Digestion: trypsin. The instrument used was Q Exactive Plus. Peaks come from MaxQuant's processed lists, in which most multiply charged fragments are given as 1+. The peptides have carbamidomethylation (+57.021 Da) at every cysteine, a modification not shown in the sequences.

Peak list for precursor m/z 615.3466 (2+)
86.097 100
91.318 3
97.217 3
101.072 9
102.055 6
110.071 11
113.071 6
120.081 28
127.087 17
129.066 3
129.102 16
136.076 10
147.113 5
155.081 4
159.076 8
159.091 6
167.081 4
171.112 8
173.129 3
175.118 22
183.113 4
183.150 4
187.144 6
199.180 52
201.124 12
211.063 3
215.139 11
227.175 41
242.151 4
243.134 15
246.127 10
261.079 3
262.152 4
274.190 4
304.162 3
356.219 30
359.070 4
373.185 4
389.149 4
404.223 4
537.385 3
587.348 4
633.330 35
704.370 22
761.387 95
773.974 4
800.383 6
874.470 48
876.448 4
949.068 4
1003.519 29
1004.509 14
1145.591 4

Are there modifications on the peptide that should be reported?
Nope.

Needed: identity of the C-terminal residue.
R = arginine.

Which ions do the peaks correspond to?
86.097 (L/I immonium); 761.387 (y9+); 199.180 (a2+); 874.470 (y10+); 227.175 (b2+); 633.330 (y7+); 356.219 (b3+); 1003.519 (y11+); 704.370 (y8+); 175.118 (y1+); 243.134 (LE internal); 215.139 (LE-CO internal); 101.072 (GA-CO internal); 171.112 (LG internal); 159.076 (GT internal); 102.055 (E immonium); 262.152 (y2+); 242.151 (LGA internal); 404.223 (y4+); 129.066 (GA internal)

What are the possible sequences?
LLELGAGTAAASR
Reliability: high

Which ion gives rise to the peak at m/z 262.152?
The ion y2+ accounts for m/z 262.152: the last 2 residues (SR), charge 1+.